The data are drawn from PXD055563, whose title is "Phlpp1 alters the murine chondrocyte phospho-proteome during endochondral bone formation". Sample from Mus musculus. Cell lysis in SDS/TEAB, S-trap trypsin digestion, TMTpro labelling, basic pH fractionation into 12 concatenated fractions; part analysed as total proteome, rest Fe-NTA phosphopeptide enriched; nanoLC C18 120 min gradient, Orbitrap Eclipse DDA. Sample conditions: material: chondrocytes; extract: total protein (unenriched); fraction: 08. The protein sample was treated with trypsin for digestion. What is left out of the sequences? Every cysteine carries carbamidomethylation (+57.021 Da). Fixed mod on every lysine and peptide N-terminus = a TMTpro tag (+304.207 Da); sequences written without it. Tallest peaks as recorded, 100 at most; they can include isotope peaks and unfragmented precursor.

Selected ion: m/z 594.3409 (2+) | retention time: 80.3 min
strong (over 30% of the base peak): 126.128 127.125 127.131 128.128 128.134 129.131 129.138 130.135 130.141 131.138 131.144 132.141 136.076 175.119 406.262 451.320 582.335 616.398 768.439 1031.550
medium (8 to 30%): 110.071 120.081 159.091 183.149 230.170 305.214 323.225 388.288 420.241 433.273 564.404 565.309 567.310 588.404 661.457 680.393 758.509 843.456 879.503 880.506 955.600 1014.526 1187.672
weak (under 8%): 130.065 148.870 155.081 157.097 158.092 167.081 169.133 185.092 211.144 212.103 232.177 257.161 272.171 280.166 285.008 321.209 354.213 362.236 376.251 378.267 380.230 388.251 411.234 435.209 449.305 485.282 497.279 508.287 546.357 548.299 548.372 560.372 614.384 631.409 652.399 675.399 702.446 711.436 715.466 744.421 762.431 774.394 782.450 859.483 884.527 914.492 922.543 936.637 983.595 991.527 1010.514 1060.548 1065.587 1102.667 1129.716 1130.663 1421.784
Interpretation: DFIYAVR
Assignment confidence: 95%
Elemental formula: C50[13C]7H87N11[15N]2O14 | Monoisotopic mass: 1186.6671 Da | Precursor error: +0.1 ppm | Matched intensity: 55% | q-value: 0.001 | Protein match: Amidophosphoribosyltransferase (Ppat, Q8CIH9) | Species: Mus musculus | Stretches of unproven order: none
Assignments:
mz,ion
175.12,y1
508.29,y4
768.44,y6
420.24,b1
567.31,b2
680.39,b3
843.46,b4
914.49,b5
158.09,y1-17
257.16,y2-17
652.40,a3
1187.67,p
120.08,immonium F
136.08,immonium Y
305.21,intact tag
126.13,reporter
127.13,reporter
127.13,reporter
128.13,reporter
128.13,reporter
129.13,reporter
129.14,reporter
130.14,reporter
130.14,reporter
131.14,reporter
131.14,reporter
132.14,reporter
Further peaks fit a co-eluting peptide: TPIVGQPSIPGGPVR [z=3] - y5 485.28, y6 582.34, b3 616.40, b4 715.47, y8 782.45, y9 879.50